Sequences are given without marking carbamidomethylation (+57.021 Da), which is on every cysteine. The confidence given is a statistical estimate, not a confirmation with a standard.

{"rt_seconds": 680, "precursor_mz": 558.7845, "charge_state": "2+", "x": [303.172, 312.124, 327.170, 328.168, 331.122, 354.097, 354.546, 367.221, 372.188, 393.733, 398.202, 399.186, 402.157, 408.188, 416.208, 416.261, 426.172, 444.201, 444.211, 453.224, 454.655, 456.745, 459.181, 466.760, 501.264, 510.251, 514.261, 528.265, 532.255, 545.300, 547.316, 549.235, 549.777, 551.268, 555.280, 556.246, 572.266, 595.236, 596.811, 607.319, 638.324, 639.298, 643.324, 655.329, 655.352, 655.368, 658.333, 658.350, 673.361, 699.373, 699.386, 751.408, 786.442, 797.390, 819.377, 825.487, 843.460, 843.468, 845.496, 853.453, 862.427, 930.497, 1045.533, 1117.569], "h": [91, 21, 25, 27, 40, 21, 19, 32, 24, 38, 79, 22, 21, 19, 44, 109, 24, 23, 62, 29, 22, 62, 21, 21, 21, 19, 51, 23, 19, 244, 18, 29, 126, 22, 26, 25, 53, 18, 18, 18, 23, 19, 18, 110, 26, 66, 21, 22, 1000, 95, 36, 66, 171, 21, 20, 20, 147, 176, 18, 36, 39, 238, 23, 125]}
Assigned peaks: 303.172 (y2 +QR); 416.261 (y3 +L); 545.300 (y4 +E); 673.361 (y5 +Q); 786.442 (y6 +I); 393.733 (y6²⁺); 843.468 (y7 +G); 930.497 (y8 +S); 1045.533 (y9 +D); 331.122 (b4); 444.211 (b5 +I); 572.266 (b6 +Q); 655.352 (y5-H2O); 456.745 (y8-H2O²⁺); 514.261 (y9-H2O²⁺); 549.777 (parent-H2O²⁺)
Ranking:
* ADSGIQELQR [near certain, 99%]
Modifications: none
Chemical formula: C45H77N15O18
Precursor error: -2.4 ppm
Share of listed intensity explained: 60%
Bond coverage: 8 of 9
Protein: Cell division protein FtsZ (ftsZ, P0CAU9)
Species: Caulobacter vibrioides
Precursor neutral mass: 1115.554 Da
Peptide ends: one end was not made by the enzyme

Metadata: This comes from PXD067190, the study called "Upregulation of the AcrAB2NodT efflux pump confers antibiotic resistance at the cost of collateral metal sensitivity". Species of origin: Caulobacter vibrioides. Recorded for this sample: material: whole cells (total protein fraction). Proteins were proteolysed with trypsin. The instrument in this experiment was timsTOF Pro.